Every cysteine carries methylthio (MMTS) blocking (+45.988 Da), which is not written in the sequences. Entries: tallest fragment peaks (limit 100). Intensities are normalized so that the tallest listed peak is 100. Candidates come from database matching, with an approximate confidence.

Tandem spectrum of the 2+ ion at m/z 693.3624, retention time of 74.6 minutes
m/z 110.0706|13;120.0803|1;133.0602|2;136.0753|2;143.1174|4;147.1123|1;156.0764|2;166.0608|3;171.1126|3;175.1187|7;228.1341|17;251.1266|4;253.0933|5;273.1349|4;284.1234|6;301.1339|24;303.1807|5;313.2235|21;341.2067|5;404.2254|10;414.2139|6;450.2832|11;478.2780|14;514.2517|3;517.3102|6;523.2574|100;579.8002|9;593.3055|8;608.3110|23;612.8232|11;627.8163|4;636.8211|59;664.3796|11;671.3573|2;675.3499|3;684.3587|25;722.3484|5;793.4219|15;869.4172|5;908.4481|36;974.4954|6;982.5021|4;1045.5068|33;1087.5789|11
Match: IGGIHDEFITGAR (0.99)
PTMs: none
Elemental formula: C61H96N18O19
Monoisotopic mass: 1384.7099 Da
Mass error: +0.2 ppm
Explained intensity: 79%
Backbone bonds with an ion: 11 of 12
Protein: Aspartyl aminopeptidase (HPBE_LOCUS21784, A0A3P8D9G3)
Protein positions: 217-229
Neutral mass: 1384.710 Da
Annotation: y(1) at 175.1187, y(3) at 303.1807, y(4) at 404.2254, y(5) at 517.3102, y(6) at 664.3796, y(7) at 793.4219, y(8) at 908.4481, y(9) at 1045.5068, y(9)++ at 523.2574, y(10)++ at 579.8002, y(11)++ at 608.3110, y(12)++ at 636.8211, b(2) at 171.1126, b(3) at 228.1341, b(5) at 478.2780, b(6) at 593.3055, b(7) at 722.3484, b(8) at 869.4172, b(9) at 982.5021, y(9)-H2O++ at 514.2517, y(12)-H2O++ at 627.8163, a(2) at 143.1174, a(5) at 450.2832, precursor-H2O++ at 684.3587, internal-HD at 253.0933, imm(H) at 110.0706, imm(F) at 120.0803

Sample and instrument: Taxon: Heligmosomoides polygyrus bakeri. Sample conditions: material: excretory-secretory products; time: L4 stage (6 days post infection). Digest: trypsin. The instrument used was LTQ Orbitrap Elite.